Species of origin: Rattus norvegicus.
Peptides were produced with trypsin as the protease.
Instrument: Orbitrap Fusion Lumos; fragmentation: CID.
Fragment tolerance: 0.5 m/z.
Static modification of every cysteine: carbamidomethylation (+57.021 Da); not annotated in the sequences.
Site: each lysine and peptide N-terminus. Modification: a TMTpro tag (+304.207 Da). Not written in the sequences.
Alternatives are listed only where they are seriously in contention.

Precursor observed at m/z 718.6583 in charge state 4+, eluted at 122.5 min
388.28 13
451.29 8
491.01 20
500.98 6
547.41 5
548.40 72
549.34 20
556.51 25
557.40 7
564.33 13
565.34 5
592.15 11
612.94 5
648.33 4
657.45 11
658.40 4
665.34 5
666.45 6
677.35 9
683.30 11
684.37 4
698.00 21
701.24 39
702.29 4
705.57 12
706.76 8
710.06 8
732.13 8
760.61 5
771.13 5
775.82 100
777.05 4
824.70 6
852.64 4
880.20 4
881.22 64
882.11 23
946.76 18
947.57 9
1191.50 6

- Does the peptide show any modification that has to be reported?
  None.

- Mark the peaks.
  y1 = 451.29 | y3++ = 491.01 | y2 = 548.40 | y2 iso1 = 549.34 | y4++ = 556.51 | b9-H2O++ = 592.15 | y5++ = 612.94 | b10-H2O++ = 657.45 | b10++ = 666.45 | y6++ = 677.35 | y7++ = 705.57 | b11++ = 732.13 | b12++ = 760.61 | y8++ = 771.13 | b13++ = 824.70 | y10++ = 880.20 | b14++ = 881.22 | b15++ = 946.76

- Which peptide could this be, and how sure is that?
  PQGGQDILSMMGQLMKPK (firm, 99%)

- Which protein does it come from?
  RuvB-like 1 (Ruvbl1, P60123), residues 250 to 267; number of other genes with the same peptide: 1.

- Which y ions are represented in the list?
  y1, y2, y3, y4, y5, y6, y7, y8 and y10.